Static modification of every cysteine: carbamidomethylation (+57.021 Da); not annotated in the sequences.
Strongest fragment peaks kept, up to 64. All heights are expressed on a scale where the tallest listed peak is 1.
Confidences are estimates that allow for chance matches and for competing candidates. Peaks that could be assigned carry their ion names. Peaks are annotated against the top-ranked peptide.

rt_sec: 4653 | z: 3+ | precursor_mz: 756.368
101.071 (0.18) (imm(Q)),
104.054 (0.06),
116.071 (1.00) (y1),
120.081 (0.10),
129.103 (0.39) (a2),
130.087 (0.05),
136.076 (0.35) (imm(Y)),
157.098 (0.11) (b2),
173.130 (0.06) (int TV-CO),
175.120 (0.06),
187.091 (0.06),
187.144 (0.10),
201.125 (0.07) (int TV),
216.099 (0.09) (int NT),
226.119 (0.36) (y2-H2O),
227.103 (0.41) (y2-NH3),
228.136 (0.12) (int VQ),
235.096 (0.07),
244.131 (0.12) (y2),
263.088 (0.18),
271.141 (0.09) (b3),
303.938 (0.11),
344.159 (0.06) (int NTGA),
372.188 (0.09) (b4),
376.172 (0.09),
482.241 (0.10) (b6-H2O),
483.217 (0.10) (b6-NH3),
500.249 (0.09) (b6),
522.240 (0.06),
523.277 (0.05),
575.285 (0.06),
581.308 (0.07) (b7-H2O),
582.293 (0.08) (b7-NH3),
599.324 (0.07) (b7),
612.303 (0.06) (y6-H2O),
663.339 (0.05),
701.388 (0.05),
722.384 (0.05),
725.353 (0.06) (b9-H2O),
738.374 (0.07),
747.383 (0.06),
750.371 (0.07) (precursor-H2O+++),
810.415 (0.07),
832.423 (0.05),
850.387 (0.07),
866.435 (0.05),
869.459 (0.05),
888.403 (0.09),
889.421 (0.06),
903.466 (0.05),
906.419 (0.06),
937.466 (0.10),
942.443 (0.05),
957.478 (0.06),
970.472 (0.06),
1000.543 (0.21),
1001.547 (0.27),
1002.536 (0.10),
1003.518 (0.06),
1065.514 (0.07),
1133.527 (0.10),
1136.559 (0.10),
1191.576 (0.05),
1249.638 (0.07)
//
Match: GVNTGAVGSYIYDKDPEGTVQP
Confidence in the match: 0.90
Elemental formula: C99H151N25O36; Calculated monoisotopic mass: 2266.0754 Da; Intensity explained: 57%; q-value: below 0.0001; Measured neutral mass: 2266.082 Da

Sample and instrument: The origin of the sample is Mus musculus. Sample conditions: genotype: wild type; health: healthy. enzyme=trypsin. Fragmentation: HCD; instrument: Q Exactive HF-X.